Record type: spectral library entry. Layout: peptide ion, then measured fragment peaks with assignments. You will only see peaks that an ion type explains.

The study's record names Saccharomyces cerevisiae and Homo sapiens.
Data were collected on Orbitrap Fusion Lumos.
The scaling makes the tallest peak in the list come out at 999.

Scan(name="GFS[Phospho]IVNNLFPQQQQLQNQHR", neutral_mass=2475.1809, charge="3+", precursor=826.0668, mass=np.array([175.119, 177.102, 205.097, 229.093, 274.119, 312.177, 342.178, 354.177, 372.096, 387.203, 441.247, 486.266, 554.280, 682.338, 694.346, 702.859, 767.883, 776.395, 795.422, 832.934, 889.956, 923.482, 938.456, 946.979, 974.509, 988.000, 996.512, 1051.539, 1179.597, 1307.655, 1404.709, 1551.779]), RelativeIntensity=np.array([108, 113, 68, 109, 296, 72, 202, 74, 136, 330, 74, 110, 142, 146, 179, 999, 94, 528, 139, 110, 163, 186, 128, 304, 69, 66, 244, 237, 132, 65, 799, 107]), ann=["y1", "a2", "b2", "internal NN", "b3-H3PO4", "y2", "internal NNL", "internal PQQ", "b3", "b4-H3PO4", "internal IVNN", "internal LFPQ", "y4", "y5", "y11-NH3²⁺", "y11²⁺", "y12-NH3²⁺", "y12²⁺", "y6", "y13²⁺", "y14²⁺", "y7", "y15-NH3²⁺", "y15²⁺", "b9-H3PO4", "y16-NH3²⁺", "y16²⁺", "y8", "y9", "y10", "y11", "y12"])
ID confidence: 0.99

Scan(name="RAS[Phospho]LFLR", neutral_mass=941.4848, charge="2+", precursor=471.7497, mass=np.array([112.087, 120.080, 157.108, 158.092, 175.118, 228.145, 271.175, 288.202, 297.166, 410.250, 422.760, 435.271, 463.236, 548.354, 557.319, 558.329, 617.375, 655.295, 670.402, 688.412]), RelativeIntensity=np.array([23, 17, 13, 24, 99, 23, 11, 17, 35, 26, 999, 12, 13, 40, 53, 10, 29, 16, 48, 52]), ann=["imm(R-NH3)", "imm(F)", "y1-H2O", "y1-NH3", "y1", "b2", "y2-NH3", "y2", "b3-H3PO4", "b4-H3PO4", "prec-H3PO4²⁺", "y3", "prec-NH3²⁺", "y4", "b5-H3PO4", "b5-H3PO4 isotope", "y5-H3PO4", "b5", "b6-H3PO4", "y6-H3PO4"])
ID confidence: 0.99

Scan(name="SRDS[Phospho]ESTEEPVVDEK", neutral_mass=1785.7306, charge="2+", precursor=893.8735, mass=np.array([147.113, 258.144, 276.156, 359.167, 391.182, 411.225, 428.190, 490.251, 557.232, 686.371, 815.418, 844.882, 884.862, 972.331, 1003.395, 1045.501, 1101.373, 1132.537, 1199.516, 1297.489, 1298.592, 1396.563, 1413.611, 1511.583]), RelativeIntensity=np.array([74, 107, 222, 44, 187, 47, 54, 130, 82, 240, 47, 999, 98, 56, 141, 40, 194, 52, 63, 95, 41, 72, 134, 111]), ann=["y1", "y2-H2O", "y2", "b3", "y3", "internal PVVD", "b4-H3PO4", "y4", "b5-H3PO4", "y6", "y7", "prec-H3PO4²⁺", "prec-H2O²⁺", "b8", "b9-H3PO4", "y9", "b9", "y10", "b11-H3PO4", "b11", "b12-H3PO4", "b12", "b13-H3PO4", "b13"])
ID confidence: 0.95

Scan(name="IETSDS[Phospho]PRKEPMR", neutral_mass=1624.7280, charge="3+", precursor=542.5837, mass=np.array([215.139, 243.134, 403.212, 457.255, 540.756, 549.278, 592.798, 643.320, 692.308, 707.841, 747.822, 756.828]), RelativeIntensity=np.array([393, 235, 125, 289, 88, 66, 137, 999, 439, 414, 112, 145]), ann=["a2", "b2", "y3", "y7²⁺", "y8²⁺", "y9-H3PO4²⁺", "y10-H3PO4²⁺", "y5-NH3", "y11²⁺", "y12-H3PO4²⁺", "y12-H2O²⁺", "y12²⁺"])
ID confidence: 0.99